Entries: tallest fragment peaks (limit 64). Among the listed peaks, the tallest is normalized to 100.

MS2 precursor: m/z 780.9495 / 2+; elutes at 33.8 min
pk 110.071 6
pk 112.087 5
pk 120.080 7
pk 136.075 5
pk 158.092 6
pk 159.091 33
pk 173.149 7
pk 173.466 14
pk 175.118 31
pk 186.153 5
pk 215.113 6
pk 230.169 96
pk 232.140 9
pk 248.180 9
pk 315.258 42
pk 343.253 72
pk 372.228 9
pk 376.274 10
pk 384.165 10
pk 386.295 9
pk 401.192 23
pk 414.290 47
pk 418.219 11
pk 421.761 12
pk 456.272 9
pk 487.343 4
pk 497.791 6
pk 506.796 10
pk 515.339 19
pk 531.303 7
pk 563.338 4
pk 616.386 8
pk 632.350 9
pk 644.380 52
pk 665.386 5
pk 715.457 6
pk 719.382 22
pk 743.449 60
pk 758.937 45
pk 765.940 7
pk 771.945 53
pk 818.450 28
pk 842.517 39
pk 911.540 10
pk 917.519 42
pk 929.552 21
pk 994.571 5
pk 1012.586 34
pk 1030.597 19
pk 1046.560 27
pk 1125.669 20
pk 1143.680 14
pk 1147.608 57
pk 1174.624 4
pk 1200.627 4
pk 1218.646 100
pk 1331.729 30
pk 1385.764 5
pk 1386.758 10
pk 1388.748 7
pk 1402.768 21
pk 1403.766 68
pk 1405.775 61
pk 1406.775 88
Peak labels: 175.12 -> y1, 232.14 -> y2, 418.22 -> y3, 531.30 -> y4, 632.35 -> y5, 719.38 -> y6, 818.45 -> y7, 917.52 -> y8, 1046.56 -> y9, 1147.61 -> y10, 1218.65 -> y11, 343.25 -> b1, 414.29 -> b2, 515.34 -> b3, 644.38 -> b4, 743.45 -> b5, 842.52 -> b6, 929.55 -> b7, 1030.60 -> b8, 1143.68 -> b9, 158.09 -> y1-NH3, 215.11 -> y2-NH3, 401.19 -> y3-NH3, 1200.63 -> y11-H2O, 911.54 -> b7-H2O, 1012.59 -> b8-H2O, 1125.67 -> b9-H2O, 315.26 -> a1, 386.30 -> a2, 487.34 -> a3, 616.39 -> a4, 715.46 -> a5, 771.95 -> prec-H2O(2+), 112.09 -> imm(R-NH3), 159.09 -> imm(W), 230.17 -> whole tag
Proposed peptide: [+229.1629]-LATEVVSTLWGR - 99%
Formula: C68[13C]4H118N17[15N]O20 | Intensity explained: 69% | Cleavages seen: 11 of 11 | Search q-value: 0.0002 | From protein: Phosphoribosylaminoimidazole carboxylase (CTHT_0054820, G0SBU5) | Measured neutral mass: 1559.884 Da | Order taken from the database: none

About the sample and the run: Material from Thermochaetoides thermophila was analysed. Sample conditions: strain: CGMCC 3.17990; material: mycelium; medium: CCM medium; time: 3 days growth; temperature: 30, 50 and 55 °C mixed in one TMT set; fraction: 10. Proteolytic enzyme: trypsin. The fragmentation method was HCD, and the measurements were made on Q Exactive Plus.